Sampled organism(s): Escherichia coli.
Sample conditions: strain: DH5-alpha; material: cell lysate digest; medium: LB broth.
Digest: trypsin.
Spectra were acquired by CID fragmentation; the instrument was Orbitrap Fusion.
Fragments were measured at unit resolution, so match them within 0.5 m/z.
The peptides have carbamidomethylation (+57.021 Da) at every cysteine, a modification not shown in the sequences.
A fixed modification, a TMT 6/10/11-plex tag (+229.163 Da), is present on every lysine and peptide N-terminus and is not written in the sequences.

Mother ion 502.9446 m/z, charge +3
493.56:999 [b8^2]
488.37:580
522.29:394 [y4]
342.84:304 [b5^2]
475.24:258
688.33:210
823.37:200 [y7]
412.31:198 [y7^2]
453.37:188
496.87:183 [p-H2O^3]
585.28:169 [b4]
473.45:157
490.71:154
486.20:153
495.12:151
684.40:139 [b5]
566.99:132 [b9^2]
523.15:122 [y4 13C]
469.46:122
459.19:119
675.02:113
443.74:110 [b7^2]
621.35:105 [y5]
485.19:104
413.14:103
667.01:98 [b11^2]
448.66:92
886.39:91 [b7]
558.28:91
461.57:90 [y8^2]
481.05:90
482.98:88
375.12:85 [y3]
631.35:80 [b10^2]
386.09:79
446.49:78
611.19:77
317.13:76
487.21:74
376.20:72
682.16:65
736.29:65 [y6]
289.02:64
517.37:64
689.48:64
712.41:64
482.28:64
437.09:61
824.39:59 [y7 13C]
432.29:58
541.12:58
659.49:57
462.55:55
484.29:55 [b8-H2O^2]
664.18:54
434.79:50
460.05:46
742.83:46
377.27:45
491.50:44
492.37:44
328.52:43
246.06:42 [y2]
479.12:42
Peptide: ANGLVSDVFEAR
Certainty: confident, 99%
Runners-up: -
Chemical formula: C63[13C]4H108N17[15N]O21
Theoretical neutral mass: 1505.8041 Da
Matched intensity: 46%
Protein match: Amidophosphoribosyltransferase (purF, P0AG16)
Position in protein: 48-59
Taxon: Escherichia coli
Order taken from the database: A1-L4